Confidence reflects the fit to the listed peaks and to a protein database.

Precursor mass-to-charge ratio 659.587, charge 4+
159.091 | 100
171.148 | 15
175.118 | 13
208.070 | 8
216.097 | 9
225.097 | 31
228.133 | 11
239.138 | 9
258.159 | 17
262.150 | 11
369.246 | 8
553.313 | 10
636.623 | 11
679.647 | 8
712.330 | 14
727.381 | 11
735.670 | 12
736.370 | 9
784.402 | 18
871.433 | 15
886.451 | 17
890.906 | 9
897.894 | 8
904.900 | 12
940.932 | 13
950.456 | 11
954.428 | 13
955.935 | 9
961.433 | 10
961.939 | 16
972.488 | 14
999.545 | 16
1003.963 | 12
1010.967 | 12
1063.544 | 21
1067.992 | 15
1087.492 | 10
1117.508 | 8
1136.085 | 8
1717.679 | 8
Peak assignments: 175.118 (y1) | 553.313 (y4) | 727.381 (y6) | 784.402 (y7) | 871.433 (y8) | 972.488 (y9) | 228.133 (b2) | 1063.544 (b9)
Shortlist:
1. INVHIDKDQVSVSLDTSGSSLHQR | 0.90
PTMs: none; Elemental formula: C110H183N35O40; Protein match: RNA methylase (Fjoh_2495, A5FH00); Location: 142-165; Organism: Flavobacterium johnsoniae; Observed mass: 2634.319 Da; Order not shown by the fragments: I1-N2, V3-Q9, V10-D15, L21-Q23

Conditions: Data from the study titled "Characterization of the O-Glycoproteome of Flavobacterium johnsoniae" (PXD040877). The biological material was derived from Flavobacterium johnsoniae UW101. Experimental condition: strain: UW101; material: soluble fraction; extract: SDS-PAGE gel bands, trypsin digest. Cleavage enzyme: trypsin. The mass spectrometer used for acquisition was Orbitrap Fusion Lumos.